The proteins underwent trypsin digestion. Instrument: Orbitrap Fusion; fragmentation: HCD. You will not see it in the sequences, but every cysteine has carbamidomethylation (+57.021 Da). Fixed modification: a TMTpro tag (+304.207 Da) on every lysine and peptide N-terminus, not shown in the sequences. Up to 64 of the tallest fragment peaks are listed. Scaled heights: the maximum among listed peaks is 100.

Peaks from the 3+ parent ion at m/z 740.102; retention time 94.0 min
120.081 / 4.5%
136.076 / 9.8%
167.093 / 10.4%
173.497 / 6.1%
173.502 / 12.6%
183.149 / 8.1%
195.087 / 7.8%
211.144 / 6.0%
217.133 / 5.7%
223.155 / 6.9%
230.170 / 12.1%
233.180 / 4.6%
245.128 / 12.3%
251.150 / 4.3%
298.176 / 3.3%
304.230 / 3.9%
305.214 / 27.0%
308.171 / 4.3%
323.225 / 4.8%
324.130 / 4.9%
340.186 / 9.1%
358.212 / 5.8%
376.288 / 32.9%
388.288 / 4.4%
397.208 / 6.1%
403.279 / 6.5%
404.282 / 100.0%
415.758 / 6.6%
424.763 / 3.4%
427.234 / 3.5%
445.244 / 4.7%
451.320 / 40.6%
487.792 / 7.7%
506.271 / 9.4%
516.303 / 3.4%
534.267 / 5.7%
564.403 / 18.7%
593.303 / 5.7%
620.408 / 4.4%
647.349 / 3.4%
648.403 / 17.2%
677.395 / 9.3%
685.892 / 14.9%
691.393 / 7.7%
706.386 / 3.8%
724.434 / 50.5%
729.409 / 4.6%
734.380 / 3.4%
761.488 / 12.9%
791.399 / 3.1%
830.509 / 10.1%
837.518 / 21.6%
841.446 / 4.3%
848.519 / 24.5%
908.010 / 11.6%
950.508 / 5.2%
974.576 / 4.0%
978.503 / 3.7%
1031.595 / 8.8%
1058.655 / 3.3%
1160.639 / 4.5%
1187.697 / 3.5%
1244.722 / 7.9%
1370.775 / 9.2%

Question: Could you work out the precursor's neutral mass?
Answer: 2217.284 Da, i.e. (m/z − 1.00728) × 3.

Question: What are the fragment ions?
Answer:
| m/z | ion |
|---|---|
| 451.320 | y1+ |
| 564.403 | y2+ |
| 724.434 | y3+ |
| 837.518 | y4+ |
| 974.576 | y5+ |
| 487.792 | y5++ |
| 1031.595 | y6+ |
| 516.303 | y6++ |
| 1160.639 | y7+ |
| 1370.775 | y9+ |
| 685.892 | y9++ |
| 729.409 | y10++ |
| 908.010 | y13++ |
| 404.282 | b1+ |
| 648.403 | b3+ |
| 761.488 | b4+ |
| 848.519 | b5+ |
| 1058.655 | b7+ |
| 1187.697 | b8+ |
| 1244.722 | b9+ |
| 691.393 | b10++ |
| 830.509 | b5-H2O+ |
| 376.288 | a1+ |
| 620.408 | a3+ |
| 167.093 | int GH-CO |
| 183.149 | int PL-CO |
| 195.087 | int GH |
| 211.144 | int PL |
| 217.133 | int PF-CO |
| 223.155 | int HI-CO |
| 245.128 | int PF |
| 251.150 | int HI |
| 298.176 | int LSP |
| 308.171 | int GHI |
| 324.130 | int EGH |
| 340.186 | int PLE |
| 358.212 | int PFL |
| 397.208 | int PLEG |
| 445.244 | int PFLS |
| 534.267 | int PLEGH |
| 647.349 | int PLEGHI |
| 120.081 | imm F |
| 305.214 | tag ion |

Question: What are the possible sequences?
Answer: VPFLSPLEGHICLK
Confidence: confident

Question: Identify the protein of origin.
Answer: Anillin, actin binding protein (Anln, A0A8I6AE50), residues 972 to 985 (shared; other genes: 1).